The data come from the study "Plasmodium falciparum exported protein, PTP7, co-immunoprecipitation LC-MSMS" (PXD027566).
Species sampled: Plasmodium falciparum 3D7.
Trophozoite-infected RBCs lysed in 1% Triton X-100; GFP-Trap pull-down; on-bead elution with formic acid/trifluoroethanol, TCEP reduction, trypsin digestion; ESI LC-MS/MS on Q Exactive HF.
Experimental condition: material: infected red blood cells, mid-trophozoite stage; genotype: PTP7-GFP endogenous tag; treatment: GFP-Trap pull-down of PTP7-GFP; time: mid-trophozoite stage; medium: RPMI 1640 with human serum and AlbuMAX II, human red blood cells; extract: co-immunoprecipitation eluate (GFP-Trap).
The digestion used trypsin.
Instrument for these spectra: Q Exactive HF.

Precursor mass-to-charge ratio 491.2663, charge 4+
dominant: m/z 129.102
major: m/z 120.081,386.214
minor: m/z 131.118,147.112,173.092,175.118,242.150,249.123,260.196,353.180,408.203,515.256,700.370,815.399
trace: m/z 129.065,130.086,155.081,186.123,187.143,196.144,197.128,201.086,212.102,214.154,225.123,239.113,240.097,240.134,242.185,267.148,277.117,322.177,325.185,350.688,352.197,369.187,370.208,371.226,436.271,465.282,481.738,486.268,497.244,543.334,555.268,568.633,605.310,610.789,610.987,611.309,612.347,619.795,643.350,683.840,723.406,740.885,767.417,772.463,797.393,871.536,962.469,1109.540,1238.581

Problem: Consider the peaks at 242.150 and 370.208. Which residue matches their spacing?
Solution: The gap is 128.058, which matches glutamine (Q), residue mass 128.059.

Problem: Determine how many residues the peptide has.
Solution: Residue count: 16.

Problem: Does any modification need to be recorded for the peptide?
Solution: Modified: yes (deamidation on N10).

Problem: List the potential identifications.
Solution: IQQIIKEFFN[Deamidated]GKEPNR, probability 0.99

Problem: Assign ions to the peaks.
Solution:
- 386.214: y(3)
- 120.081: imm. F
- 815.399: y(7)
- 515.256: y(4)
- 700.370: y(6)
- 408.203: y(7)^2
- 242.150: b(2)
- 175.118: y(1)
- 249.123: y(4)-H2O^2
- 353.180: b(3)-NH3
- 350.688: y(6)^2
- 214.154: a(2)
- 962.469: y(8)
- 683.840: y(11)^2
- 371.226: IKE internal
- 242.185: IK internal
- 370.208: b(3)
- 277.117: EF internal
- 481.738: y(8)^2
- 1109.540: y(9)
- 186.123: GK internal
- 619.795: y(10)^2
- 610.789: y(10)-H2O^2
- 225.123: b(2)-NH3
- 212.102: PN internal
- 555.268: y(9)^2
- 1238.581: y(10)
- 497.244: y(4)-H2O
- 369.187: y(3)-NH3
- 352.197: b(3)-H2O
- 465.282: b(4)-H2O
- 797.393: y(7)-H2O
- 643.350: y(5)
- 322.177: y(5)^2